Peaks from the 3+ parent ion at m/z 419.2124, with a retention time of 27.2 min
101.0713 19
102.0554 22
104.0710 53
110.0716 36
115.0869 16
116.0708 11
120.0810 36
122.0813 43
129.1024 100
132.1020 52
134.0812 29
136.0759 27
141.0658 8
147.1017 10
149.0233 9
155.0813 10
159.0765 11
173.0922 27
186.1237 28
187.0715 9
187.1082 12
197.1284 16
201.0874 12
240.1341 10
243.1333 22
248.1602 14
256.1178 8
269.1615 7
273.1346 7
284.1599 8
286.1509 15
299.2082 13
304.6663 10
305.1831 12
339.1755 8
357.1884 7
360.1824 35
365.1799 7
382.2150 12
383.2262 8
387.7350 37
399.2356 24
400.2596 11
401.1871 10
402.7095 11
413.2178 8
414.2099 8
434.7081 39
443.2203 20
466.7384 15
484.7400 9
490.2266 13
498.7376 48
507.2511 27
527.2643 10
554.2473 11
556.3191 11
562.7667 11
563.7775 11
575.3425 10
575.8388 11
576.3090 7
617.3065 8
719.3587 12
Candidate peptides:
#1 REIAM[Oxidation]HNQQL (99%)
Elemental formula: C51H86N18O17S; Calculated monoisotopic mass: 1254.6139 Da; Matched intensity: 26%; Species: Homo sapiens; Neutral mass: 1254.615 Da; Stretches of unproven order: R1-E2, A4-M5, H6-N7
Marked peaks: 132.1020 -> y_1, 498.7376 -> b_8 2+, 434.7081 -> b_7 2+, 110.0716 -> imm(H), 399.2356 -> b_3, 102.0554 -> imm(E), 243.1333 -> y_2-NH3, 101.0713 -> imm(Q), 286.1509 -> b_2, 490.2266 -> b_8-NH3 2+, 562.7667 -> b_9 2+, 617.3065 -> b_5

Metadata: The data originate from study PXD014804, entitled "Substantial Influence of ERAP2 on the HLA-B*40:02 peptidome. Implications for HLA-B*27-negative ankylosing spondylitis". The biological source of the sample is Homo sapiens. Sample conditions: strain: HMy2.C1R transfected with HLA-B*40:02; material: B lymphoblastoid cells; extract: HLA class I-bound peptides (W6/32 immunoaffinity, acid elution). The samples were not digested with a protease. Data were collected with HCD fragmentation on Q Exactive.